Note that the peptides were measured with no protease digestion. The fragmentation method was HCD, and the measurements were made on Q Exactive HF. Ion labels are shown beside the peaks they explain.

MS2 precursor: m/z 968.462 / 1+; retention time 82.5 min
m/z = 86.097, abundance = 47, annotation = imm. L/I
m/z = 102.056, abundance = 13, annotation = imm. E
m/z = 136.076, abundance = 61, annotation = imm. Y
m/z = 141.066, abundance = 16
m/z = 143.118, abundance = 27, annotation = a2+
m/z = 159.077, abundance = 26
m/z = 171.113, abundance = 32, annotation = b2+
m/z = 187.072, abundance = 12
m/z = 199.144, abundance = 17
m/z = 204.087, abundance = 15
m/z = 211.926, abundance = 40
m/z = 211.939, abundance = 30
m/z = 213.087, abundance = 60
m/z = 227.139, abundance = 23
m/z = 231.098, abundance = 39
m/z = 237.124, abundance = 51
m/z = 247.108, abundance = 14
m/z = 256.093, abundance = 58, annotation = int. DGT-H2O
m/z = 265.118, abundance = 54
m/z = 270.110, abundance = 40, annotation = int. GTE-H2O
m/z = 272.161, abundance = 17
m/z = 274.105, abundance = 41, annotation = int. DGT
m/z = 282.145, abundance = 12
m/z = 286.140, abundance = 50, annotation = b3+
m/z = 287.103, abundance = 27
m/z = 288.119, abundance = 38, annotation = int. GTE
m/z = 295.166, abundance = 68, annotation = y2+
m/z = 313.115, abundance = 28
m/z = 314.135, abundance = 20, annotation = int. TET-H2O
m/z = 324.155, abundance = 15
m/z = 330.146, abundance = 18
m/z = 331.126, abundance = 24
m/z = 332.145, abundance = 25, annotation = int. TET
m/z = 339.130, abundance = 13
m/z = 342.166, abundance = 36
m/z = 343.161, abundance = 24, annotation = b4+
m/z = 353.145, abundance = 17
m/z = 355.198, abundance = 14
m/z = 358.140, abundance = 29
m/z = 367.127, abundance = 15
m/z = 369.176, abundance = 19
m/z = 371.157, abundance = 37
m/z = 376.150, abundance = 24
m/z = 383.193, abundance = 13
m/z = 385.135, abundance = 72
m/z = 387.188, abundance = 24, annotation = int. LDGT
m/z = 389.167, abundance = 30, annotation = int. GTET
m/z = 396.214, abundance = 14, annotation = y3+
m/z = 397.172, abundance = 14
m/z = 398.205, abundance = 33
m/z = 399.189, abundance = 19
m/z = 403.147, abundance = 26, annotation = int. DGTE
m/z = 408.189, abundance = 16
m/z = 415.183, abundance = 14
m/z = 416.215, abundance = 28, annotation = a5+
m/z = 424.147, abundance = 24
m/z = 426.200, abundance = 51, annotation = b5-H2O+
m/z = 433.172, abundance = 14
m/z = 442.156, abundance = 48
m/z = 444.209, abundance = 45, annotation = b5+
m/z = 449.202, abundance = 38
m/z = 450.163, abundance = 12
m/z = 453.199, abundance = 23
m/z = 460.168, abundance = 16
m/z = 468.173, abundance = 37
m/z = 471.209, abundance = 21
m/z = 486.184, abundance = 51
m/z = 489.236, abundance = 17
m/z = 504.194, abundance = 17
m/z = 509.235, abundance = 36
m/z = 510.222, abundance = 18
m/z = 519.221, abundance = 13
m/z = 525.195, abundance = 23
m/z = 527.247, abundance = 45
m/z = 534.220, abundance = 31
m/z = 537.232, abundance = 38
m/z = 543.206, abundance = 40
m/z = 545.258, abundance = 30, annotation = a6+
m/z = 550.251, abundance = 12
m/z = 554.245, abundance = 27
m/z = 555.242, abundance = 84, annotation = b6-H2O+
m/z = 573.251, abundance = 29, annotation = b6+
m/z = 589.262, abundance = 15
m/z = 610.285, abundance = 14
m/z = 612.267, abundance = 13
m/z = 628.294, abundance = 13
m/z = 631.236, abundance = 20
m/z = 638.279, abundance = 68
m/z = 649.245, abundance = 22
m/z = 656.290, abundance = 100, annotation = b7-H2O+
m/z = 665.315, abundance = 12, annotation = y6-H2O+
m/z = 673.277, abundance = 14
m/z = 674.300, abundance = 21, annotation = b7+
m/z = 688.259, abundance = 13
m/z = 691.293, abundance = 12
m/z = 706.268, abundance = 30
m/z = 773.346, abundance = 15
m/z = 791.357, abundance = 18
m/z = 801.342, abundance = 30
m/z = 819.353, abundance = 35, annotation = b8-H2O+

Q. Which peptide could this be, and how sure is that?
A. GLDGTETYL
Confidence in the match: 99%